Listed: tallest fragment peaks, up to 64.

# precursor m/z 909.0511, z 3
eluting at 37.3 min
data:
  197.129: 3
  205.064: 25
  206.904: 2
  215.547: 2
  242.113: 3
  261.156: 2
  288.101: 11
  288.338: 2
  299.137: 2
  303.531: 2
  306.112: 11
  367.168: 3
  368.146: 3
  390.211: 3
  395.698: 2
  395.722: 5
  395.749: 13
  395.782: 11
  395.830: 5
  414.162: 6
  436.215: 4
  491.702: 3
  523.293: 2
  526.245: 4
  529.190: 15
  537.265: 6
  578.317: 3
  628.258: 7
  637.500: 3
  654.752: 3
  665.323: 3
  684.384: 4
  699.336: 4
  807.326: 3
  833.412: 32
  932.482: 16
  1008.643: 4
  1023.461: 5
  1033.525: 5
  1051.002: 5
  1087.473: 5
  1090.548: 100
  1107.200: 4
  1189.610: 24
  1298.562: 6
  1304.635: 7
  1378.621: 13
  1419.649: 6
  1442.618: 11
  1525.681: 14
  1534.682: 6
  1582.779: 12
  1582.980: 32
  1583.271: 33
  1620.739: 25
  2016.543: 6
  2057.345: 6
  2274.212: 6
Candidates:
  M(ox)GTMSSFGPSHFSGPNSSTM(ox)QTSSSR (confidence 90%)
Error: +3.7 ppm
Intensity explained: 20%
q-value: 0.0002
Protein: Putative heat shock protein (G4V8X9)
Protein positions: 139-164
Protein's organism: Schistosoma mansoni
Neutral mass: 2724.131 Da
What each peak is: 436.215 = y4, 537.265 = y5, 665.323 = y6, 1087.473 = y10, 1298.562 = y12, 1442.618 = y14, 205.064 = b2, 306.112 = b3, 1378.621 = y14-64, 1525.681 = y15-64, 242.113 = b3-64, 288.101 = b3-18

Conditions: Sample: Schistosoma mansoni. Sample details: material: esophageal fragment; time: adult, 45 days after mouse infection. Proteolytic enzyme: trypsin.